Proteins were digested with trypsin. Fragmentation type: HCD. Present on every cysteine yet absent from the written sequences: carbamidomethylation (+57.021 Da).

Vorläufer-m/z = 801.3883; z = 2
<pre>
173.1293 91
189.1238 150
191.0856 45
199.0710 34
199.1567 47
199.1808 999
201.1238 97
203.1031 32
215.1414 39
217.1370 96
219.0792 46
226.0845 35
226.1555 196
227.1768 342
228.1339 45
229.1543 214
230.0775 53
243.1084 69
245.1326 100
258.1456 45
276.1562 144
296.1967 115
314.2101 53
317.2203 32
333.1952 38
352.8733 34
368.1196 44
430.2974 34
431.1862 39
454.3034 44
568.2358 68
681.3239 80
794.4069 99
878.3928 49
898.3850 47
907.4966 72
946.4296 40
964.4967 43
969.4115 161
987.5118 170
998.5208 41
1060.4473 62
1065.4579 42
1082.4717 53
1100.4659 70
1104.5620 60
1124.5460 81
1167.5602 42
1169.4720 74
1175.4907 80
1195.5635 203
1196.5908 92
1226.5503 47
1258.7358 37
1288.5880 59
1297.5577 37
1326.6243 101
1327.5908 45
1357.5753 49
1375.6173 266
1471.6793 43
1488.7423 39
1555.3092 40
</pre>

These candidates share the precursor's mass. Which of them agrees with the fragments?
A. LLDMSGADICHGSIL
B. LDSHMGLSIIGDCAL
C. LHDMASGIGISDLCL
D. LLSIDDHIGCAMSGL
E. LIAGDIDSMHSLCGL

LLSIDDHIGCAMSGL, candidate D.

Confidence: confident
Explained peaks: 189.1238 = y2; 276.1562 = y3; 1060.4473 = y10; 1175.4907 = y11; 1288.5880 = y12; 1375.6173 = y13; 227.1768 = b2; 314.2101 = b3; 794.4069 = b7; 907.4966 = b8; 964.4967 = b9; 1124.5460 = b10; 1195.5635 = b11; 1326.6243 = b12; 258.1456 = y3-H2O; 1357.5753 = y13-H2O; 296.1967 = b3-H2O; 199.1808 = a2; 173.1293 = internal-LS-CO; 191.0856 = internal-MS-CO; 201.1238 = internal-LS; 219.0792 = internal-MS; 368.1196 = internal-DDH